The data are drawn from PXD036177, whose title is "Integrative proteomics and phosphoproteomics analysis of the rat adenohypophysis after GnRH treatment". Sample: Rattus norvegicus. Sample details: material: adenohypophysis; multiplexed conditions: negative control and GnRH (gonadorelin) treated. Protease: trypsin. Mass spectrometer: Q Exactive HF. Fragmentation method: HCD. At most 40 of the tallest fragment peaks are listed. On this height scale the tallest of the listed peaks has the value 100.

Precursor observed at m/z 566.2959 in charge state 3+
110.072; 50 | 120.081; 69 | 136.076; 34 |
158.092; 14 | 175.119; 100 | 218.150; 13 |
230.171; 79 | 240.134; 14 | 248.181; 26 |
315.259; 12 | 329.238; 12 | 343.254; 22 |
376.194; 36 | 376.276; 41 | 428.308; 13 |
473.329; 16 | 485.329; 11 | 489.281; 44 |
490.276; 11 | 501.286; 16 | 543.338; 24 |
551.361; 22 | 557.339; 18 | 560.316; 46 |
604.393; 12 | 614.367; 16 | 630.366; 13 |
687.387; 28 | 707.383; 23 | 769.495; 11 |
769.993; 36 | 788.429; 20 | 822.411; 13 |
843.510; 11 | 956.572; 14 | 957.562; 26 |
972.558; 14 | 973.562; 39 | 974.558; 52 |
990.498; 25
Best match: (+229.16)-VVDSGTSDFAISNR, near certain
Mods: a TMT 6/10/11-plex tag on the N-terminus; Formula: C69[13C]4H118N19[15N]O26; Monoisotopic mass: 1695.8631 Da; Mass error: +1.6 ppm; Intensity explained: 51%; Bond coverage: 12 of 13; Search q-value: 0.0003; Source protein: Alpha-mannosidase (Man2a2, A0A0G2JWG1); Position in protein: 755-768; Protein's organism: Rattus norvegicus
Annotation: 175.119 y1; 376.194 y3; 489.281 y4; 560.316 y5; 707.383 y6; 822.411 y7; 329.238 b1; 428.308 b2; 543.338 b3; 630.366 b4; 687.387 b5; 788.429 b6; 990.498 b8; 158.092 y1-NH3; 120.081 imm(F); 230.171 cleaved tag